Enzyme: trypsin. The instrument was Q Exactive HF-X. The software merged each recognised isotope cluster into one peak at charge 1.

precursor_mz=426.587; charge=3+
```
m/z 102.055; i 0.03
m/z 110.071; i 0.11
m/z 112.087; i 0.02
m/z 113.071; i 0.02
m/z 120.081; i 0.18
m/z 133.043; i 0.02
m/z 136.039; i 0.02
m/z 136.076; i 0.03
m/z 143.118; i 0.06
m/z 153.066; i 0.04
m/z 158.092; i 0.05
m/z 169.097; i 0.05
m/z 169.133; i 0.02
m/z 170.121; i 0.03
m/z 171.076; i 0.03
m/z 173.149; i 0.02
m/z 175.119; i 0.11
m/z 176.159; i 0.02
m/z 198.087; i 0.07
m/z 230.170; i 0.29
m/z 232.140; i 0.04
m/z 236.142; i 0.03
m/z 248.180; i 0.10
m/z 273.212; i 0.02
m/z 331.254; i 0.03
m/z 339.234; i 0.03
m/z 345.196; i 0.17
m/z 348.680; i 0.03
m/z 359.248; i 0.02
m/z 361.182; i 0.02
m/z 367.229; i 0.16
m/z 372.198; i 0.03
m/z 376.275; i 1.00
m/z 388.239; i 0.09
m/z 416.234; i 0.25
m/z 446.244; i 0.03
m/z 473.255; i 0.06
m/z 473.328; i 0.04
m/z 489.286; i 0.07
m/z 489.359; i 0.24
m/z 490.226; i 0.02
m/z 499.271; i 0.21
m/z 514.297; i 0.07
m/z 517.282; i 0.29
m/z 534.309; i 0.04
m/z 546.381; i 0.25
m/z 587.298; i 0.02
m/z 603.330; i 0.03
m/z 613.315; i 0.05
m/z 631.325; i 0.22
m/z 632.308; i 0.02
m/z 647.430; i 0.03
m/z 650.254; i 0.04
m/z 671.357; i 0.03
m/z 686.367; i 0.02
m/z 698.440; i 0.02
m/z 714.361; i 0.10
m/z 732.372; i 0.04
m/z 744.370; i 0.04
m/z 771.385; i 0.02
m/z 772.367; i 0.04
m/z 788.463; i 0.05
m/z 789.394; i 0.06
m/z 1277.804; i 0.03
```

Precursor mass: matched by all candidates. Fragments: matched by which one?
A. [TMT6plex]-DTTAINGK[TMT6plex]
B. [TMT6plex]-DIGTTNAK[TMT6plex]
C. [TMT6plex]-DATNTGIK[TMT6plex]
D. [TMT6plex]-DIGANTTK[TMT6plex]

C, peptide [TMT6plex]-DATNTGIK[TMT6plex].

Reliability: 99%
Peak identities: 230.170: intact tag; 345.196: b1; 359.248: y1-NH3; 376.275: y1; 388.239: a2; 416.234: b2; 489.286: a3; 489.359: y2; 499.271: b3-H2O; 517.282: b3; 546.381: y3; 603.330: a4; 613.315: b4-H2O; 631.325: b4; 647.430: y4; 714.361: b5-H2O; 732.372: b5; 771.385: b6-H2O; 772.367: b6-NH3; 789.394: b6